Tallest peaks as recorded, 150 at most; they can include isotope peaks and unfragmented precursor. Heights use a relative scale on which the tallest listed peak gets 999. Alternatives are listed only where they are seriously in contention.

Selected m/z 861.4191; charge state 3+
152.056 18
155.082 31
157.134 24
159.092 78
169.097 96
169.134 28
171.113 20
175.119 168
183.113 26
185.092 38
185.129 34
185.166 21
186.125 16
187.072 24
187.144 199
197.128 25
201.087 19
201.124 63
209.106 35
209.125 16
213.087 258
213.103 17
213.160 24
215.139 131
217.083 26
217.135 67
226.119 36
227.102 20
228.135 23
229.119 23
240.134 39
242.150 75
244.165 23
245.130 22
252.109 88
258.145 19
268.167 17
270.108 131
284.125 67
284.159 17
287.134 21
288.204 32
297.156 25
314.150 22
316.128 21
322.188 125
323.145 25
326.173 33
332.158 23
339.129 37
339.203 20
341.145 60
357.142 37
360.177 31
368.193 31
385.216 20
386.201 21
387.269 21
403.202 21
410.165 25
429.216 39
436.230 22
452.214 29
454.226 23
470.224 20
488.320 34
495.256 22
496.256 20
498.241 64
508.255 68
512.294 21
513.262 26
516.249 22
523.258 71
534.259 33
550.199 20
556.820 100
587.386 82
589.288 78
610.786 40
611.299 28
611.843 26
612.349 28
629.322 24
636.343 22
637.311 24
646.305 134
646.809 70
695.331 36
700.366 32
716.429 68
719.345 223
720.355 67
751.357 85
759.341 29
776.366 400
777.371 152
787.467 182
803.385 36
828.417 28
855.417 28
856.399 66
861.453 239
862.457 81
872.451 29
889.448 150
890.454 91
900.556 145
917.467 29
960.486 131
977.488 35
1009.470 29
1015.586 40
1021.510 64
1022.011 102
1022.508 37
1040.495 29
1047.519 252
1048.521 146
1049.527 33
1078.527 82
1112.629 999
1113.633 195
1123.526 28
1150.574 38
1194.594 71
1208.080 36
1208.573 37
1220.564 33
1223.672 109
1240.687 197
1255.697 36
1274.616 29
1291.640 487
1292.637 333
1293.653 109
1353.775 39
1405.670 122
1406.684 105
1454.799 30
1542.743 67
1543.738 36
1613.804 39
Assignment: APDGSIWEIAHNPFSALGPNGEFR, 0.99
Modified residues: none
Formula: C117H168N32O35
Mass error: +0.2 ppm
Bonds covered: 18 of 23
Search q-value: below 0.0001
Taxon: Ruegeria pomeroyi
Neutral mass: 2581.235 Da
Residues whose order the peaks leave open: A1-P2, S5-I6, W7-I9, P19-N20
Peak labels: 155.082 is int GP; 157.134 is int IA-CO; 159.092 is W immonium; 169.097 is b2; 171.113 is int LG; 175.119 is y1; 183.113 is int SI-H2O; 185.092 is int PD-CO; 185.129 is int IA; 187.072 is int GE; 201.124 is int SI; 213.087 is int PD; 217.135 is int PF-CO; 226.119 is y3++; 240.134 is int GSI-H2O; 242.150 is int ALG; 245.130 is int PF; 252.109 is int HN; 258.145 is int GSI; 268.167 is int LGP; 270.108 is int PDG; 284.125 is b3; 314.150 is int PFS-H2O; 316.128 is int WE; 322.188 is y2; 323.145 is int AHN; 332.158 is int PFS; 339.203 is int ALGP; 341.145 is b4; 357.142 is int PDGS; 360.177 is y6++; 410.165 is b5-H2O; 429.216 is int IWE; 436.230 is y8-H2O++; 470.224 is int PDGSI; 508.255 is y4; 523.258 is b6-H2O; 589.288 is b11++; 637.311 is b12-H2O++; 646.305 is b12++; 646.809 is b12++ isotope; 719.345 is y6; 720.355 is y6 isotope; 759.341 is y7-NH3; 776.366 is y7; 777.371 is y7 isotope; 803.385 is b15-NH3++; 855.417 is parent-H2O+++; 889.448 is y8; 890.454 is y8 isotope; 960.486 is y9; 1021.510 is y18++; 1022.011 is y18++ isotope; 1022.508 is y18++ 2nd isotope; 1040.495 is b10; 1047.519 is y10; 1048.521 is y10 isotope; 1049.527 is y10 2nd isotope; 1194.594 is y11; 1274.616 is y12-NH3; 1291.640 is y12; 1292.637 is y12 isotope; 1405.670 is y13; 1406.684 is y13 isotope; 1542.743 is y14; 1543.738 is y14 isotope; 1613.804 is y15
Probably co-isolated: TLSTMLAQAGGVTIQPDIAEVTVIR, charge 3, m/z 862.14; its peaks: 215.139 is b2; 288.204 is y2; 387.269 is y3; 488.320 is y4; 534.259 is b5; 587.386 is y5; 716.429 is y6; 787.467 is y7; 900.556 is y8; 1112.629 is y10; 1240.687 is y11; 1353.775 is y12

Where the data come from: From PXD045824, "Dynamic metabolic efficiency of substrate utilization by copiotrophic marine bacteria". Species in the dataset: Alteromonas macleodii and Ruegeria pomeroyi DSS-3. Sample conditions: strain: DSS-3; material: cells; medium: acetate. Protein digestion was performed with trypsin. Data acquired on Orbitrap Fusion.